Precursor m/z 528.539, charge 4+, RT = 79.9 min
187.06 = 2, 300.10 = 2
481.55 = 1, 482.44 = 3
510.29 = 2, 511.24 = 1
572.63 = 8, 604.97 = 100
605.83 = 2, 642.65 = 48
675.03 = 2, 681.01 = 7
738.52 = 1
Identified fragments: 510.29 = y4, 604.97 = y15^3+, 642.65 = y16^3+, 681.01 = y17^3+, 187.06 = b2, 300.10 = b3, 572.63 = y14^3+ or b15^3+
Assignment: ADIPENIKEHLIVELYSK (0.90)
PTMs: none
Matched intensity: 94%
Cleavages seen: 4 of 17
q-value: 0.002
Protein match: Small ribosomal subunit protein uS4 (rpsD, Q8A4A1)
Protein positions: 184-201
Measured neutral mass: 2110.127 Da
Residues the ladder does not order: P4-E14, L15-K18

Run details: Taxonomy: Bacteroides thetaiotaomicron. Sample conditions: strain: 3731. The enzyme used for digestion was trypsin. Fragmentation: CID; instrument: LTQ Orbitrap Classic. Expect fragment mass errors of up to 0.5 m/z.